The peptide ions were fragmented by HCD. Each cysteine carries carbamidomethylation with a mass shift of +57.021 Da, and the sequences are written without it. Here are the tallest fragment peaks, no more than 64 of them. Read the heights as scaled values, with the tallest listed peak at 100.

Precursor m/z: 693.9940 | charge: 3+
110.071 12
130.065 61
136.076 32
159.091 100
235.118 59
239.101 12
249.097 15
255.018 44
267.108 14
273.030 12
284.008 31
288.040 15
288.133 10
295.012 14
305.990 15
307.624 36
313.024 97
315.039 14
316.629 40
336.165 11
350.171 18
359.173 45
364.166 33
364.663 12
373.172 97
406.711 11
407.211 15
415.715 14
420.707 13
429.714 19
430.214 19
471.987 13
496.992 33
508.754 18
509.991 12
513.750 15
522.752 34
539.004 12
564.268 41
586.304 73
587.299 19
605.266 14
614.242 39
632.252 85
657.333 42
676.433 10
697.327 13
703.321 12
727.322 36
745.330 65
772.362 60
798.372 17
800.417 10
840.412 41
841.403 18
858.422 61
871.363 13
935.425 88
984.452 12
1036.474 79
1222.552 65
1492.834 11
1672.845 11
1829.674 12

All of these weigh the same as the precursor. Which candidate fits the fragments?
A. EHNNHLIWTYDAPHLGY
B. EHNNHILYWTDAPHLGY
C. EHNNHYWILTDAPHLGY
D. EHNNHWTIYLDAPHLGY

Best fit: A

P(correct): 99%
Ion assignments:
y2	239.10
y5	586.30
y6	657.33
y7	772.36
y8	935.43
y9	1036.47
y10	1222.55
b2	267.11
b5	632.25
b5++	316.63
b6	745.33
b6++	373.17
b7	858.42
b7++	429.71
b8++	522.75
b2-H2O	249.10
b5-H2O	614.24
b5-H2O++	307.62
b6-H2O	727.32
b6-H2O++	364.17
b6-NH3++	364.66
b7-H2O	840.41
b7-NH3	841.40
b7-H2O++	420.71
b8-H2O++	513.75
b9-H2O++	564.27
b11-H2O++	703.32
PH internal	235.12
WT internal	288.13
imm H	110.07
imm Y	136.08
imm W	159.09
b7++ iso1	430.21